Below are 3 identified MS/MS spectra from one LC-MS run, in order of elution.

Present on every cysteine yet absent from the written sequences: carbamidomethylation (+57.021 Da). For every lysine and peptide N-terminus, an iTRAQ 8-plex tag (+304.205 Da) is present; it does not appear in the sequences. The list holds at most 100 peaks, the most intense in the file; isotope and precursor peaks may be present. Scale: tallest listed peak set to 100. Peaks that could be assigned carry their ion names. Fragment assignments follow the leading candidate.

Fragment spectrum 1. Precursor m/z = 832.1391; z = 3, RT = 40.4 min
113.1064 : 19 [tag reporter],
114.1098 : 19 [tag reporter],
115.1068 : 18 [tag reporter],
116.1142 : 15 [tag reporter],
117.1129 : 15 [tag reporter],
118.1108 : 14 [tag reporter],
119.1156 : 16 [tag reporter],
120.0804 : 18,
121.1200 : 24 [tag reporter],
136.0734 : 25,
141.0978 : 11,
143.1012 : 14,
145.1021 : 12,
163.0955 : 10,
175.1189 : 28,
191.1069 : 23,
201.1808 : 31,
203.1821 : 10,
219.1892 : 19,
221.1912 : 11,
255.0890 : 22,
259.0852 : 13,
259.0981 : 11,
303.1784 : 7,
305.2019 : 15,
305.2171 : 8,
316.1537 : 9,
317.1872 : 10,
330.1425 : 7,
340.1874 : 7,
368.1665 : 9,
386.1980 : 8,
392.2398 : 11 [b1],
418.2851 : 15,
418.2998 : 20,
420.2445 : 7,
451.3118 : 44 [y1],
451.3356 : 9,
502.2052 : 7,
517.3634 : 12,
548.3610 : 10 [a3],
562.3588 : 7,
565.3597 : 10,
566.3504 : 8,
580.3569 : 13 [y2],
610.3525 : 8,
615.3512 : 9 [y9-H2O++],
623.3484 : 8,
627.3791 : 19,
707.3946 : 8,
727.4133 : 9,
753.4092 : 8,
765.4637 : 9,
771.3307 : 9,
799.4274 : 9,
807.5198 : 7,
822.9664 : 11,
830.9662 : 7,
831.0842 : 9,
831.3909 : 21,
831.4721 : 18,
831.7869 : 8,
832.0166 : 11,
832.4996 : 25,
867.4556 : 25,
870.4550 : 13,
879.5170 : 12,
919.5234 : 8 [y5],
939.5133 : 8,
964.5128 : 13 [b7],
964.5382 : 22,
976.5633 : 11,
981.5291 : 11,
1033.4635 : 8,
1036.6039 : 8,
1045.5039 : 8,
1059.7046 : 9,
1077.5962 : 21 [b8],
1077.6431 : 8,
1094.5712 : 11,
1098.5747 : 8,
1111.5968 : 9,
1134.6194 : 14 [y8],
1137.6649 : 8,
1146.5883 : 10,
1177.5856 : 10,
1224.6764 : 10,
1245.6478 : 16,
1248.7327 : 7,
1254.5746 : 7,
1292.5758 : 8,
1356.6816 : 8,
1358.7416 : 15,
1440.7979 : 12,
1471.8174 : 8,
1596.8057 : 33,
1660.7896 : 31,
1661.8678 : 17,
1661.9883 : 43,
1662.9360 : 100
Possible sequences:
1) SALSSVDIIGLGTGPELEK: 90%

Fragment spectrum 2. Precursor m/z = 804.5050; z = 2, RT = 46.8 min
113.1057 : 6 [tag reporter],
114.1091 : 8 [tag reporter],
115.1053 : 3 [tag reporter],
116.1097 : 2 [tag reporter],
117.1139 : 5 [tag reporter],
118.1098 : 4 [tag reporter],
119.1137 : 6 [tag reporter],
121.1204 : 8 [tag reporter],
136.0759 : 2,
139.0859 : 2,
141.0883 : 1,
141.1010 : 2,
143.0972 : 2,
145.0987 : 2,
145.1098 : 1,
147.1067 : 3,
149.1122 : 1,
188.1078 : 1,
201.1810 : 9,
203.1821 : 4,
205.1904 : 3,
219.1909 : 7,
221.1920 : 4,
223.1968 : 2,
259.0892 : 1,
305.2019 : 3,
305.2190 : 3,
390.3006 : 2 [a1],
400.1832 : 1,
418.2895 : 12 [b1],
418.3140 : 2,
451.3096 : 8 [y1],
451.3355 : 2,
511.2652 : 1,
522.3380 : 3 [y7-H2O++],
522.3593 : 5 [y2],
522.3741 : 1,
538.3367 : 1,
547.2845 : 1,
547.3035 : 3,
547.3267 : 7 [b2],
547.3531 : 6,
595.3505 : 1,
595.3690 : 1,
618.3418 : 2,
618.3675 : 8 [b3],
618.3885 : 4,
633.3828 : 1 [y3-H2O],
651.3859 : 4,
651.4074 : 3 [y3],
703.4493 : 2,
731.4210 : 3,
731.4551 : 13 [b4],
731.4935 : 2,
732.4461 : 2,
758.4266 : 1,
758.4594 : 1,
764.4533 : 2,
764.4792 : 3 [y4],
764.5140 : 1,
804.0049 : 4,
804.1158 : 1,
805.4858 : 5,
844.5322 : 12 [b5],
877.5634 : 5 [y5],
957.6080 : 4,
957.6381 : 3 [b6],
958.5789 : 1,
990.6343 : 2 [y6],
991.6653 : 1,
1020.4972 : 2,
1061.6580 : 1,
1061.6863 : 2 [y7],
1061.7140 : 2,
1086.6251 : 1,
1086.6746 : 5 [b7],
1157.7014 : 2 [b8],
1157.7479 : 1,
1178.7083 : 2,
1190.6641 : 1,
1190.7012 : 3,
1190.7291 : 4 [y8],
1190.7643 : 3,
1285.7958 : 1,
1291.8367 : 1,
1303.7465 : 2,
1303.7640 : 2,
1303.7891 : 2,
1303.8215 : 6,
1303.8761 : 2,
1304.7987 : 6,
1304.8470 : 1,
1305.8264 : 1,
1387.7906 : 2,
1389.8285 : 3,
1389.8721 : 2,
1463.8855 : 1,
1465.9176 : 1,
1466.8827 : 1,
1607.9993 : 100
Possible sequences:
1) LEALLLEAK: 99%

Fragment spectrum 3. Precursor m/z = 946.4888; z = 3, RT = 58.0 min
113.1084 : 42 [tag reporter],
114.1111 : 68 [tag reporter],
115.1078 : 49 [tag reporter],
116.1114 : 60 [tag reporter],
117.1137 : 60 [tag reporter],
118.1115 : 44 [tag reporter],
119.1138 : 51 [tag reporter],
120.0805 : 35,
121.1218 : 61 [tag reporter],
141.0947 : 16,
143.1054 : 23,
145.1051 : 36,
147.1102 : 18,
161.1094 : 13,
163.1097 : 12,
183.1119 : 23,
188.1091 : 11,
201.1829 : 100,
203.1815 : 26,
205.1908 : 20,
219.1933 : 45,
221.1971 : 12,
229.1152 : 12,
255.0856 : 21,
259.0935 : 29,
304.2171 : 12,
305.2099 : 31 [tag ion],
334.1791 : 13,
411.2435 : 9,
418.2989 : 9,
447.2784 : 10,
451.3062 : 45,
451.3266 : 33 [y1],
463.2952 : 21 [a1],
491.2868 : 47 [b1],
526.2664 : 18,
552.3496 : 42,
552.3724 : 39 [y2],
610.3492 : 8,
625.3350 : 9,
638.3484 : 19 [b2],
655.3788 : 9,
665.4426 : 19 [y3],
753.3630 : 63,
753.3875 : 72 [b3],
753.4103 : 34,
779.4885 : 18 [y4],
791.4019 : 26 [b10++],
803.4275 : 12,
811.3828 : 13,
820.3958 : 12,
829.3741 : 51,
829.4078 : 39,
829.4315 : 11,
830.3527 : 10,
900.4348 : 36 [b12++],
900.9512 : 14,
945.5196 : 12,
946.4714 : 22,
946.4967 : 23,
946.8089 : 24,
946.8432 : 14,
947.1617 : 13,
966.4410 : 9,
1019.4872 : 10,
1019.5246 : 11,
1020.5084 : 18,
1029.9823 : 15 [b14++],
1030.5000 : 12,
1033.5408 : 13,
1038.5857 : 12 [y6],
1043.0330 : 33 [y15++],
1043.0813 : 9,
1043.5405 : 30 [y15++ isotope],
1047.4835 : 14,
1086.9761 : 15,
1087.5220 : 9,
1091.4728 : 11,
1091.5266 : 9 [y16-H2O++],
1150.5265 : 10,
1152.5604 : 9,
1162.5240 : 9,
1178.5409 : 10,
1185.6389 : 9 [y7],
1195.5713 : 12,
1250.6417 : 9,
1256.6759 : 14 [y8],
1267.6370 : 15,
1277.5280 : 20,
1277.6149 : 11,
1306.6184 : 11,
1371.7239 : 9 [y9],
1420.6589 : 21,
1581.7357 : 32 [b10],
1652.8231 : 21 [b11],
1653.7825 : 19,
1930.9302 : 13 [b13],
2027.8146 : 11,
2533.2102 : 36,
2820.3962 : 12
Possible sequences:
1) WFDPLRESMDAFMQNITK: 99%

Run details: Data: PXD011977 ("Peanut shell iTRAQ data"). The biological material was derived from Arachis hypogaea. Recorded for this sample: run type: fraction series; material: shell; extract: high-pH reversed-phase peptide fraction; itraq channels: mixed treatment conditions. The protease here was trypsin. The spectra were recorded on TripleTOF 5600.